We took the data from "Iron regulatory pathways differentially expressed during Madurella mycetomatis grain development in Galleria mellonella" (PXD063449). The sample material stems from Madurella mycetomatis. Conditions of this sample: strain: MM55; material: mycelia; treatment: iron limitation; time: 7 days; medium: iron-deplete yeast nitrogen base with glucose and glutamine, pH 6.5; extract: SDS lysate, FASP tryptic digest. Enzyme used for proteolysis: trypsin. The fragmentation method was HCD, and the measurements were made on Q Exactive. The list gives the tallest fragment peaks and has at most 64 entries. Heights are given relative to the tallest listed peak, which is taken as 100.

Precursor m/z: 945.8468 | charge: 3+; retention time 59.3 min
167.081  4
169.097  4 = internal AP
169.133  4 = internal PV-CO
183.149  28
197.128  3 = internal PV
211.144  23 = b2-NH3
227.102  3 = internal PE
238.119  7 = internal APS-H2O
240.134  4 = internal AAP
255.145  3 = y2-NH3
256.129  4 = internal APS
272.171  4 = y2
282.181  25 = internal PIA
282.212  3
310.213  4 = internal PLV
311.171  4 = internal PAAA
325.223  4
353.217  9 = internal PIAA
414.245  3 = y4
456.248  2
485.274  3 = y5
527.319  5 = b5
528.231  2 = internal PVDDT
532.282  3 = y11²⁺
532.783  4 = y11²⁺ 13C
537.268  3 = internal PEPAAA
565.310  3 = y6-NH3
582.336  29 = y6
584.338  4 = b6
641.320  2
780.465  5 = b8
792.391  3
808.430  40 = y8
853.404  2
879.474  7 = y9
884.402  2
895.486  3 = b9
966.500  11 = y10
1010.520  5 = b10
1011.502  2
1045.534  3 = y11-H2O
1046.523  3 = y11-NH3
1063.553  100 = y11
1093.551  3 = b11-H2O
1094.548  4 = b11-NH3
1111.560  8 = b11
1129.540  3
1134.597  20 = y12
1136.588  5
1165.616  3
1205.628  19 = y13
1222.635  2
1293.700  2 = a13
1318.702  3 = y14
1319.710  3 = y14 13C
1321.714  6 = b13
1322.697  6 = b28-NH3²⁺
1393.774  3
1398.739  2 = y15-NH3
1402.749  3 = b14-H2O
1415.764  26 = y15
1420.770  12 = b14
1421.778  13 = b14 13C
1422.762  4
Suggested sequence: VKGELGPVDDTPLVPIAAPSAPEPAAAPR - high, 99%
Explained intensity: 86%
Bond coverage: 19 of 28
From protein: Coatomer subunit delta (MMYC01_203060, A0A175W5N8)
Position in protein: 238-266
Organism: Madurella mycetomatis